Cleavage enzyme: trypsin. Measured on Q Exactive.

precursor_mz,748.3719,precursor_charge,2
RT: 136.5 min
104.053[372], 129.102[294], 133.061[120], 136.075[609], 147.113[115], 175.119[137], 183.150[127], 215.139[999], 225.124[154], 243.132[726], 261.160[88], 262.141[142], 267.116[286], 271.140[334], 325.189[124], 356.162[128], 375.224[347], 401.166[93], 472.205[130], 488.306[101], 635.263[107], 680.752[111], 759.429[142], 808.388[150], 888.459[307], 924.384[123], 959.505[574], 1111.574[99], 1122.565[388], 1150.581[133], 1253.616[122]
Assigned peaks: 147.113 y1 +K; 262.141 y2 +D; 375.224 y3 +L; 488.306 y4 +I; 759.429 y7 +EAA; 888.459 y8 +E; 959.505 y9 +A; 1122.565 y10 +Y; 1253.616 y11 +M; 243.132 b2 +EL; 129.102 y1-H2O; 225.124 b2-H2O; 356.162 b3-H2O; 215.139 a2; 401.166 internal AEEA; 104.053 imm M; 136.075 imm Y
Top candidate: ELMYAEEAAILDK (confidence 99%)
Modified residues: none
Theoretical neutral mass: 1494.7276 Da
Mass error: +1.1 ppm
Bonds covered: 9 of 12
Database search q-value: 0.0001
Neutral mass: 1494.729 Da